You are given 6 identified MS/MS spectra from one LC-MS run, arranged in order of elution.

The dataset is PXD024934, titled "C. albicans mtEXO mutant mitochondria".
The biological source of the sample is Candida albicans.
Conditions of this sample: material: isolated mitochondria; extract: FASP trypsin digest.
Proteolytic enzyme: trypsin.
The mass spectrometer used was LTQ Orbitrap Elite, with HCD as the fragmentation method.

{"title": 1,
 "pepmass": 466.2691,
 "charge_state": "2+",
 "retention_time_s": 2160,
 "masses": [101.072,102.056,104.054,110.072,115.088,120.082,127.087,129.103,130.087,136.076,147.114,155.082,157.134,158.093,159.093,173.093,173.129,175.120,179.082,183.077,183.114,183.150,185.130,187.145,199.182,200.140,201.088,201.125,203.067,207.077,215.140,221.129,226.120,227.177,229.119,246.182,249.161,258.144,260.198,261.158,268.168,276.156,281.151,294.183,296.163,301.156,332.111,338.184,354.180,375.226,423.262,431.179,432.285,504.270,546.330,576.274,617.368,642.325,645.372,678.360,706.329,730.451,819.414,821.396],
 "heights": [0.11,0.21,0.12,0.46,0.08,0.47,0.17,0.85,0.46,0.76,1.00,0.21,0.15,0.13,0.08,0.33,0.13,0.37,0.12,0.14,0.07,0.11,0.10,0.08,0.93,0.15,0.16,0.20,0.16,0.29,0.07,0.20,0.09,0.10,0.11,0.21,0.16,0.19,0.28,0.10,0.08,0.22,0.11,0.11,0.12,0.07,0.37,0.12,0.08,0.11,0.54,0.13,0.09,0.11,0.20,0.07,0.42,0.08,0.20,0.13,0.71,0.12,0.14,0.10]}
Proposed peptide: EALANSVVK as its M+1 isotope
How sure: confident
Other possibilities: none
Assignments:
y1: 147.114
y2: 246.182
y4: 432.285
y5: 546.330
y6: 617.368
y7: 730.451
b2: 201.088
y1-H2O: 129.103
y1-NH3: 130.087
b2-H2O: 183.077
b3-H2O: 296.163
a1: 102.056
a2: 173.093

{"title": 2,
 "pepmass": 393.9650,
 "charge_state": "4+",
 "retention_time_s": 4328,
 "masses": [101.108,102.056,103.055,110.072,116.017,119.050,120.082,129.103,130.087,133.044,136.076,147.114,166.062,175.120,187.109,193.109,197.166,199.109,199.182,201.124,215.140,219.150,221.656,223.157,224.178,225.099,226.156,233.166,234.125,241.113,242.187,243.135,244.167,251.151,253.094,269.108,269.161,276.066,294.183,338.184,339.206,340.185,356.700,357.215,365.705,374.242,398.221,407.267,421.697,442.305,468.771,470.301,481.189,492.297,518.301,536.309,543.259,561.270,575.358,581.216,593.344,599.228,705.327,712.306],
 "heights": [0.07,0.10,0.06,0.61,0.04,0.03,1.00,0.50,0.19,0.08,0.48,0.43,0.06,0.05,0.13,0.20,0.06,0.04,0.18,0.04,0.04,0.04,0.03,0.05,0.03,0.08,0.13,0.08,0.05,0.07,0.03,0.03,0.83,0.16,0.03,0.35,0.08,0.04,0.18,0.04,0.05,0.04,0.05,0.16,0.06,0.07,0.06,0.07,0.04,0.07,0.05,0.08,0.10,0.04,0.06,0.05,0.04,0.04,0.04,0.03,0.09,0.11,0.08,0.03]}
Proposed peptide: KLDIFLHSVC[Carbamidomethyl]DPK as its M+1 isotope
How sure: confident
Other possibilities: none
Assignments:
y1: 147.114
y2: 244.167
y6: 705.327
y7^2: 421.697
b2: 242.187
b3: 357.215
b4: 470.301
y1-H2O: 129.103
y1-NH3: 130.087
y2-H2O: 226.156
y9-NH3^2: 543.259
b2-H2O: 224.178
b3-H2O: 339.206
b3-NH3: 340.185
b8-H2O^2: 468.771
b9-H2O^2: 518.301
a1: 101.108
a4: 442.305
internal SV: 187.109
internal LH-CO: 223.157
internal HS: 225.099
internal LH: 251.151
internal C[Carbamidomethyl]D: 276.066
internal LHS: 338.184
internal FLH: 398.221
H immonium: 110.072
F immonium: 120.082
C(cam) immonium: 133.044

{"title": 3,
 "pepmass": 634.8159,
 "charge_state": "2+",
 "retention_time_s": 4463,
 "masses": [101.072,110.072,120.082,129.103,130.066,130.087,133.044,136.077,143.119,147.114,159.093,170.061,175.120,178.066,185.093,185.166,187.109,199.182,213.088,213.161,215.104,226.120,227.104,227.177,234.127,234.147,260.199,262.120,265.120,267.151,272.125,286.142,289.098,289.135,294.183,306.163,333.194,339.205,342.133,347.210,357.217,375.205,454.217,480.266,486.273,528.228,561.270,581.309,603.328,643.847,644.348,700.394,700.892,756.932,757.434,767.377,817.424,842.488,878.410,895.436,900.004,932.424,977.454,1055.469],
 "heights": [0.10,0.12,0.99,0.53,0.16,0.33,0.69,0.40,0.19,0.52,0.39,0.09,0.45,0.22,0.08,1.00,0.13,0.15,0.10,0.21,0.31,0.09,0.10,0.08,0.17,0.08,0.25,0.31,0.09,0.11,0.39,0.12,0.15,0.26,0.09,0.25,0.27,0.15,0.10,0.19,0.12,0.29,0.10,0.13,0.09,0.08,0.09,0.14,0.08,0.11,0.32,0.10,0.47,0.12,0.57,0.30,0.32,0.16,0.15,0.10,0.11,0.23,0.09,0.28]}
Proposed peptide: LVC[Carbamidomethyl]QGETFWK as its M+1 isotope
How sure: confident
Other possibilities: none
Assignments:
y1: 147.114
y2: 333.194
y3: 480.266
y4: 581.309
y6: 767.377
y7: 895.436
y8: 1055.469
b2: 213.161
y1-H2O: 129.103
y1-NH3: 130.087
y7-NH3: 878.410
a2: 185.166
Q immonium: 101.072
F immonium: 120.082
C(cam) immonium: 133.044
W immonium: 159.093

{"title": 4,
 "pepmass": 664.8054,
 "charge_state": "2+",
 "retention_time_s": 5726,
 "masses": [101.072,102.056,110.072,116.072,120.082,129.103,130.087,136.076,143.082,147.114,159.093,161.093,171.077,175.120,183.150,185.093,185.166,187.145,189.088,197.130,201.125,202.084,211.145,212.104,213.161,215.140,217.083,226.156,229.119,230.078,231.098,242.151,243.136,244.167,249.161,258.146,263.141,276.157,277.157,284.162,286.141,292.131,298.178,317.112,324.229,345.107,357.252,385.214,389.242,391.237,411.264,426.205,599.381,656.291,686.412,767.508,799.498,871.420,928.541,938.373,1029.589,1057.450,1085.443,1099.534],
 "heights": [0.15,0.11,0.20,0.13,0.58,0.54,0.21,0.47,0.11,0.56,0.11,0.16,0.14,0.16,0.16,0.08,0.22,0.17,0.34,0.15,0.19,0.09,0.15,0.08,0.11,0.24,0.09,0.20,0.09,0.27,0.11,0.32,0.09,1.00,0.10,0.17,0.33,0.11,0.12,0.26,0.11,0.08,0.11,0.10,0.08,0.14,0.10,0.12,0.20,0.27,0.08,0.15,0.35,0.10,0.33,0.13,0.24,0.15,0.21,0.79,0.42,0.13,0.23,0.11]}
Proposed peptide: NDDLTELDFPK, carrying a sodium ion in place of a proton (+21.982 Da) at an undetermined site
How sure: probable
Other possibilities: none
Assignments:
y1: 147.114
y2: 244.167
y3: 391.237
y7: 871.420
y9: 1099.534
b2: 230.078
b3: 345.107
b8: 938.373
b9: 1085.443
y1-H2O: 129.103
y1-NH3: 130.087
y2-H2O: 226.156
a2: 202.084
a3: 317.112
a9: 1057.450
prec-NH3^2: 656.291
E immonium: 102.056
F immonium: 120.082

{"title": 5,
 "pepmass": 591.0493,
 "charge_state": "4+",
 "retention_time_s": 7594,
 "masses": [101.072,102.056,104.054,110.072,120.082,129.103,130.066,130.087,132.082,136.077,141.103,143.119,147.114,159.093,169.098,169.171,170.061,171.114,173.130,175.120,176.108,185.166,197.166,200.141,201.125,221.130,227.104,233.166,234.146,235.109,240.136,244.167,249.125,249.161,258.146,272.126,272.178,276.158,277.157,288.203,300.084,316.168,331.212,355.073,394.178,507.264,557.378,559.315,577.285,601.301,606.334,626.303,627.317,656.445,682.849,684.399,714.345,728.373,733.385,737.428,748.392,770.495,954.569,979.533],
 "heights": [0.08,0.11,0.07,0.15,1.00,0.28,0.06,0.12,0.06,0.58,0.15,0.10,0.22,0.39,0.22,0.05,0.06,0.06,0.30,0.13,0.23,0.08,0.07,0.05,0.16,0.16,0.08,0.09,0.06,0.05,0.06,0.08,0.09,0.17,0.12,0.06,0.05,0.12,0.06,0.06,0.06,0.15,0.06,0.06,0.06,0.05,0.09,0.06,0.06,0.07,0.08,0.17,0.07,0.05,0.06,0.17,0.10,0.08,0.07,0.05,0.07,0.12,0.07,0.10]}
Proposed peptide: FTPAFIGDFIGETHIHSVDEK as its M+1 isotope
How sure: probable
Other possibilities: none
Assignments:
y1: 147.114
y2: 276.158
y5: 577.285
y6: 714.345
y11^2: 626.303
y12^2: 682.849
b2: 249.125
y1-H2O: 129.103
y1-NH3: 130.087
y2-H2O: 258.146
y2-NH3^2: 130.066
a2: 221.130
internal PAF: 316.168
internal PAFIGD: 601.301
E immonium: 102.056
H immonium: 110.072
F immonium: 120.082

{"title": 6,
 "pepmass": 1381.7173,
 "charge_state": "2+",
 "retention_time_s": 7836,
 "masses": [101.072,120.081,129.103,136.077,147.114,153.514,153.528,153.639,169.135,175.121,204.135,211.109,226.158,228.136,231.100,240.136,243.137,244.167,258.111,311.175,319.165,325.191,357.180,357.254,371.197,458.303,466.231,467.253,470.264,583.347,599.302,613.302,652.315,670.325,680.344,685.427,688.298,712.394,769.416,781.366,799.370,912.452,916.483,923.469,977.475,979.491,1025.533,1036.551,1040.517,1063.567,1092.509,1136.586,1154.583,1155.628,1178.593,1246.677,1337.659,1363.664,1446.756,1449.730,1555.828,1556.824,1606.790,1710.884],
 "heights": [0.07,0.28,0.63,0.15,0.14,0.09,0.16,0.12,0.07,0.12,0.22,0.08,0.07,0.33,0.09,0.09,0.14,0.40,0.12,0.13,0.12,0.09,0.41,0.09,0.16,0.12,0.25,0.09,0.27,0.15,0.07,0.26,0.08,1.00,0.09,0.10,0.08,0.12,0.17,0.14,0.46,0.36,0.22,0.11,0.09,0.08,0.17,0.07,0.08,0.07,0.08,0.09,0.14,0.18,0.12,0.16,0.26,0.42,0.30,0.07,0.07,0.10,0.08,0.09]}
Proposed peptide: FEKPVNFDDISAEIGEQGVQVTLPK as its M+2 isotope
How sure: probable
Other possibilities: none
Assignments:
y1: 147.114
y2: 244.167
y3: 357.254
y4: 458.303
y6: 685.427
y11: 1155.628
y15: 1555.828
y22^2: 1178.593
b8: 977.475
b9: 1092.509
b12: 1363.664
y1-H2O: 129.103
y2-H2O: 226.158
y15-H2O^2: 769.416
internal PVN: 311.175
internal AEIG: 371.197
internal PVNFDD: 688.298
Q immonium: 101.072
F immonium: 120.081
y15 isotope: 1556.824